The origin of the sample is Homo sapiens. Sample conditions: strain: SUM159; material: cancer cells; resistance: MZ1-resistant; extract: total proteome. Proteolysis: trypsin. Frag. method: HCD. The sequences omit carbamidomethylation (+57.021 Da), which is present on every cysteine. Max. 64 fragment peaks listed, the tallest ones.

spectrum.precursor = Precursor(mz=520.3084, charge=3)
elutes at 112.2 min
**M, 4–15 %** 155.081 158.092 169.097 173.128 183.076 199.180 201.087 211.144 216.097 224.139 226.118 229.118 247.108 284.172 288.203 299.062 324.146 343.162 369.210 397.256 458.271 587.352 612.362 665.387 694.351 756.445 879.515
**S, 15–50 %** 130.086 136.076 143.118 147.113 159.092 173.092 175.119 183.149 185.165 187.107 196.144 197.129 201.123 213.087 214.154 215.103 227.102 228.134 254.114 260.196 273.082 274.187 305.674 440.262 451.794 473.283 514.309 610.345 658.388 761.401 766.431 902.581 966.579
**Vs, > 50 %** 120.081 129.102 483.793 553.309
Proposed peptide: QLVLPELGVHGQLR [confident, 99%]
PTMs: none
Precursor error: +2.7 ppm
Intensity explained: 20%
Bond coverage: 7 of 13
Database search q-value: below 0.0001
Protein match: Adenylyltransferase and sulfurtransferase MOCS3 (MOCS3, O95396)
Protein positions: 66-79
Neutral mass: 1557.903 Da
Residues the ladder does not order: Q1-L4, P5-E6, G8-V9, G11-Q12
Peaks accounted for: y1-NH3 at 158.092, y1 at 175.119, a2 at 214.154, b2-H2O at 224.139, y2 at 288.203, y5^2 at 305.674, y8^2 at 440.262, y4 at 473.283, y10^2 at 553.309, y5 at 610.345, y7 at 766.431, y8 at 879.515